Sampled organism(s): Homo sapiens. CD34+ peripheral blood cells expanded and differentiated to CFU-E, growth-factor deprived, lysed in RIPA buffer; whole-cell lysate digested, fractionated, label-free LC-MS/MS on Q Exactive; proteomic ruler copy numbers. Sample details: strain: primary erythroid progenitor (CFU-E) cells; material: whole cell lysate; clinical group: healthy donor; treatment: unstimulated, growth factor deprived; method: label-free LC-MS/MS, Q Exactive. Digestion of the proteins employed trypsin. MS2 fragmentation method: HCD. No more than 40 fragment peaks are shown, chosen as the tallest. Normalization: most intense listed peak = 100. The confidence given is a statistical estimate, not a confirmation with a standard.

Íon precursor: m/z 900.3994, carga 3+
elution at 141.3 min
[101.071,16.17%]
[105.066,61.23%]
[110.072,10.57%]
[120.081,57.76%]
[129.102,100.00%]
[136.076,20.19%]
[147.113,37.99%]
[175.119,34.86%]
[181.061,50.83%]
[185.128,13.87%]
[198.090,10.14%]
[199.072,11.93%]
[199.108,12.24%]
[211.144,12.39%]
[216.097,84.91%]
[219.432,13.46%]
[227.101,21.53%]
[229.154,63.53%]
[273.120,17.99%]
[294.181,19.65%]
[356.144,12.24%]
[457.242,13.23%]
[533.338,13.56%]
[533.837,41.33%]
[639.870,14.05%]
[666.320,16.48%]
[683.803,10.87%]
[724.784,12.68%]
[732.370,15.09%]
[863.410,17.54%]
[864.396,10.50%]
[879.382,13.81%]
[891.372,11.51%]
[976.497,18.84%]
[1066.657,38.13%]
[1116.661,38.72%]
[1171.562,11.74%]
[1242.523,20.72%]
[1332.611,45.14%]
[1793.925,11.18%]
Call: SQGC(cam)NDEYKLGDPEELMFQYFK at M+1 (favoured) / SQGC(cam)N(deam)DEYKLGDPEELMFQYFK (outside chance)
From protein: N-alpha-acetyltransferase 25, NatB auxiliary subunit (NAA25, Q14CX7) | Protein positions: 336-357 | Organism: Homo sapiens
Matched peaks (best match): Q immonium (101.07), F immonium (120.08), y1-H2O (129.10), Y immonium (136.08), y1 (147.11), b2-H2O (198.09), b2-NH3 (199.07), b2 (216.10), b3 (273.12), y2 (294.18), int PEE (356.14), y3 (457.24), y10²⁺ (666.32), y5 (732.37), y6 (863.41), y7 (976.50)